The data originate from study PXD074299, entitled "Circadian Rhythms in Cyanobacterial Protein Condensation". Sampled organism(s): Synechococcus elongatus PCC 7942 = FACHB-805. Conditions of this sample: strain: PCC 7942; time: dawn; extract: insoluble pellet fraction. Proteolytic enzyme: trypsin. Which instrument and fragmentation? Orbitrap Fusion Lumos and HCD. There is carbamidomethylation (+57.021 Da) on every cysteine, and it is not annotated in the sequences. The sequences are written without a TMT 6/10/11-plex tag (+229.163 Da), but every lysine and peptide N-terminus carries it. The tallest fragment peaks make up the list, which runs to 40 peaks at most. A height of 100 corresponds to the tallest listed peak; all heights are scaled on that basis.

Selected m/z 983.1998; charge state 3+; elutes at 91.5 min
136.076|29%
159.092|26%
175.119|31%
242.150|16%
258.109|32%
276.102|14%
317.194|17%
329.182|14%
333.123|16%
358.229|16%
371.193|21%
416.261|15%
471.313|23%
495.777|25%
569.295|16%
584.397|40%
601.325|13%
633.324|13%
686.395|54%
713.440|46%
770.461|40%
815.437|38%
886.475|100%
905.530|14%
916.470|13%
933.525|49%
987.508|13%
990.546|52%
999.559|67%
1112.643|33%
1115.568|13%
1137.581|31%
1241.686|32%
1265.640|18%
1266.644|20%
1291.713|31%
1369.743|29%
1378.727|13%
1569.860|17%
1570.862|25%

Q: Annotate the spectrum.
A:
mz,ion
175.119,y1 +R
317.194,y3 +AA
416.261,y4 +V
686.395,y7 +GNV
815.437,y8 +E
886.475,y9 +A
999.559,y10 +I
1112.643,y11 +L
1241.686,y12 +E
1369.743,y13 +Q
1569.860,y15 +SI
358.229,b1 +Q
471.313,b2 +L
584.397,b3 +I
713.440,b4 +E
770.461,b5 +G
933.525,b6 +Y
990.546,b7 +G
1137.581,b8 +M(ox)
1265.640,b9 +Q
1378.727,b10 +L
905.530,a6
242.150,int QL
258.109,int QE
276.102,int M(ox)Q
329.182,int QLS
333.123,int GM(ox)Q
371.193,int IQE
136.076,Y immonium
1266.644,b9 13C
1570.862,y15 13C

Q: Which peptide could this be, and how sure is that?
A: QLIEGYGM(ox)QLSIQELIAEGNVVAAR (99%)
Apparently also in the isolation window: VWQEGSAQQWLDPQSIAEHAGLLR [z=3] - b6 916.470, b7 987.508, b8 1115.568, y12 1291.713